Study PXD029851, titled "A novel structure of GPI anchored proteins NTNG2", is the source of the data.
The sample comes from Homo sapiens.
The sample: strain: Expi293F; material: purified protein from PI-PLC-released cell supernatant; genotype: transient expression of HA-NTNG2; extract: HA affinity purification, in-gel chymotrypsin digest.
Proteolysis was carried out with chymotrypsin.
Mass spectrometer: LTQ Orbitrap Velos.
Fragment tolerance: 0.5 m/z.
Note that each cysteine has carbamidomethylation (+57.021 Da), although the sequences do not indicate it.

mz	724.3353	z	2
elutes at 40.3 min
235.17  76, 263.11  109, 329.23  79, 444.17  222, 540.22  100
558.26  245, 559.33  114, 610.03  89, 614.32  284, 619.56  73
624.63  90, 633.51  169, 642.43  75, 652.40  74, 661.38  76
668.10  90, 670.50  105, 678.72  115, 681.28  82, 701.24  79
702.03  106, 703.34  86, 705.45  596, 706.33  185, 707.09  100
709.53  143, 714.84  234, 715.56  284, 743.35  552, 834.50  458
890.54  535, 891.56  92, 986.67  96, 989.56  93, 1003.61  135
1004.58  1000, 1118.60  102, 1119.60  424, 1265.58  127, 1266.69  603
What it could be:
- EIDSLFEGIDFY | 0.99
Molecular formula: C68H94N12O23
Calculated monoisotopic mass: 1446.6555 Da
Explained intensity: 70%
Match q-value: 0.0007
Observed mass: 1446.656 Da
Order not shown by the fragments: E1-S4, G8-I9
Fragment ions:
235.17  76 [unknown], 263.11  109 [unknown], 329.23  79 [y2], 444.17  222 [y3], 540.22  100 [b5-H2O or y4-NH3]
558.26  245 [b5], 559.33  114 [b5 M+1], 610.03  89 [unknown], 614.32  284 [y5], 619.56  73 [unknown]
624.63  90 [unknown], 633.51  169 [unknown], 642.43  75 [unknown], 652.40  74 [unknown], 661.38  76 [unknown]
668.10  90 [unknown], 670.50  105 [unknown], 678.72  115 [unknown], 681.28  82 [unknown], 701.24  79 [unknown]
702.03  106 [unknown], 703.34  86 [unknown], 705.45  596 [b6], 706.33  185 [b6 M+1], 707.09  100 [unknown]
709.53  143 [unknown], 714.84  234 [unknown], 715.56  284 [parent-H2O^2+], 743.35  552 [y6], 834.50  458 [b7]
890.54  535 [y7], 891.56  92 [unknown], 986.67  96 [unknown], 989.56  93 [unknown], 1003.61  135 [y8]
1004.58  1000 [b9], 1118.60  102 [unknown], 1119.60  424 [b10], 1265.58  127 [unknown], 1266.69  603 [b11]